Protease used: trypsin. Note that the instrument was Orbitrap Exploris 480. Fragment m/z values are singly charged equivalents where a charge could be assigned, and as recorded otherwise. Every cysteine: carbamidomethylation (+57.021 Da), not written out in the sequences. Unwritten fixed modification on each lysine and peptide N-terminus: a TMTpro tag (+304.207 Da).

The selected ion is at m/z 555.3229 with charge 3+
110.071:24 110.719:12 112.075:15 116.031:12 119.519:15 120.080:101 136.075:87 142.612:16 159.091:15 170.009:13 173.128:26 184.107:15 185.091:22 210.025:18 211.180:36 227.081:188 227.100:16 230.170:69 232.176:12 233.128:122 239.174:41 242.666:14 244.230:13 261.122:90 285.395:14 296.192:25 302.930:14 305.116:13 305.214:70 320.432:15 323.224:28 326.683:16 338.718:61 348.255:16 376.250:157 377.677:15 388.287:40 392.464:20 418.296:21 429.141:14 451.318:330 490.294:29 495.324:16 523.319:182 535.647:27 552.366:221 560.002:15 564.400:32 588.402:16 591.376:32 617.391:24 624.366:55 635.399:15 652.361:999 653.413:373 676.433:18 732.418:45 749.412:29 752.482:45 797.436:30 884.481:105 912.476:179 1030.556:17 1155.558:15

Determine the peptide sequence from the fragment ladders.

The neutral mass of the precursor (m/z 555.3229, 3+) is 1662.947 Da.

Beginning at water plus a proton (19.018), read the y ions from the C-terminus:
y1 451.318: +432.300 = K(+304.21)
y2 552.366: +101.048 = T
y3 653.413: +101.047 = T
y4 752.482: +99.069 = V
Subtract the last y ion from the whole peptide (MH+): 911.47 = a gap, not read here

Here is the b series, read from the N-terminus and starting from a proton (1.007):
b1 376.250: +375.243 = A with the terminal +304.21
b2 523.319: +147.069 = F
b3 652.361: +129.042 = E
b4 749.412: +97.051 = P
b5 912.476: +163.064 = Y

Match = AFEPYVTTK, mass (calc.) = 1662.948 Da.

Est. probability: 99%
Matched peaks:
- 451.318: y1
- 552.366: y2
- 653.413: y3
- 752.482: y4
- 376.250: b1
- 523.319: b2
- 652.361: b3
- 749.412: b4
- 912.476: b5
- 635.399: y3-H2O
- 348.255: a1
- 495.324: a2
- 624.366: a3
- 884.481: a5
- 227.100: int. EP
- 233.128: int. PY-CO
- 261.122: int. PY
- 120.080: Imm-F
- 136.075: Imm-Y
- 305.214: intact tag